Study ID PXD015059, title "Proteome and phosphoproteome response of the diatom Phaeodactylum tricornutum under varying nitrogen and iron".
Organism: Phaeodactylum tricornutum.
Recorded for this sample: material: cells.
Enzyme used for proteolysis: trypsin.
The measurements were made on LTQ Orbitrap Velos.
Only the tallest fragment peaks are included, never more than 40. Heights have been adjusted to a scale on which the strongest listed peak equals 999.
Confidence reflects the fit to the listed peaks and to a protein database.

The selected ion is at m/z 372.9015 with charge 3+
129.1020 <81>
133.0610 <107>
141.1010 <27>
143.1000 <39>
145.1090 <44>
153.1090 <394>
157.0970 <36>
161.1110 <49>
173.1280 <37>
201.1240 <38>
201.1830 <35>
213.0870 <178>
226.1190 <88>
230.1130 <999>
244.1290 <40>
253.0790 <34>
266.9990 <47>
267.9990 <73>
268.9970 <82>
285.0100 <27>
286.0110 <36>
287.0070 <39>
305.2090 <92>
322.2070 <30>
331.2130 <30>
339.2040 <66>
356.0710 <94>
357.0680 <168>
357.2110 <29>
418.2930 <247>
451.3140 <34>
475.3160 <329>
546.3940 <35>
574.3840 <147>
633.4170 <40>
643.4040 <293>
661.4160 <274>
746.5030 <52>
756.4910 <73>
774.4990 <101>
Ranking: {"(+304.21)-LGVSLIPN": 0.99}
Modified residues: an iTRAQ 8-plex tag on the N-terminus
Precursor mass error: -2.7 ppm
Matched intensity: 71%
Bond coverage: 7 of 7
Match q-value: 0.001
Peak annotations:
- 230.1130: y2
- 475.3160: b2
- 643.4040: b4-H2O
- 661.4160: b4
- 418.2930: b1
- 213.0870: y2-NH3
- 574.3840: b3
- 133.0610: y1
- 774.4990: b5
- 305.2090: tag ion
- 226.1190: int(GVS-H2O)
- 129.1020: int(GV-CO)
- 756.4910: b5-H2O
- 746.5030: a5
- 633.4170: a4
- 244.1290: int(GVS)
- 201.1240: int(SL)
- 173.1280: int(SL-CO)
- 157.0970: int(GV)
- 546.3940: a3
- 357.2110: int(GVSL)